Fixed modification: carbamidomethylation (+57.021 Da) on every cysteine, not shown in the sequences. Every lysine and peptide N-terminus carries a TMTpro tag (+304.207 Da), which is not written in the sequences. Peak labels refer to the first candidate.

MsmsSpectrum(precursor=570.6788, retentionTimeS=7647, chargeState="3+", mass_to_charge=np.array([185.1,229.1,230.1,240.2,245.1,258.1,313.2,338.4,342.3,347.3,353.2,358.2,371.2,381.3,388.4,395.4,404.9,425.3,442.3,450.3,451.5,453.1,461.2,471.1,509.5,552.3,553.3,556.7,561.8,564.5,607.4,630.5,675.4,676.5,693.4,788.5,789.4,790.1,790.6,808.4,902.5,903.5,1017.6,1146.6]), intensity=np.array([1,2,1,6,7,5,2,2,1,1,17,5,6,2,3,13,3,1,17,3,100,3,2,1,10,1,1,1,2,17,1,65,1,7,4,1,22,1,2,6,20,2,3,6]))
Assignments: {"y2 +LK": 564.5, "y3 +E": 693.4, "y4 +D": 808.4, "y4^2": 404.9, "b4": 789.4, "b4^2": 395.4, "b5 +I": 902.5, "b6 +D": 1017.6, "b6^2": 509.5, "b7 +E": 1146.6, "b8^2 +L": 630.5, "b5^2 or y1": 451.5}
Assignment: IEEIIDELK
Estimated probability: 0.99
Also possible: none
Mods: only the fixed ones
Formula: C65[13C]14H134N12[15N]4O24
Calculated mass: 1709.0108 Da
Mass error: +2.2 ppm
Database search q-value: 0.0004
Protein's organism: Mus musculus
Neutral mass: 1709.015 Da
Specificity: one end was not made by the enzyme
Order taken from the database: I1-I4

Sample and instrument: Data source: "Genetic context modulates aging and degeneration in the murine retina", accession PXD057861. Biological source: Mus musculus. The digestion used trypsin. Precursors were fragmented using CID; instrument: Orbitrap Eclipse. Low-resolution MS/MS; allow 0.5 m/z on fragment masses.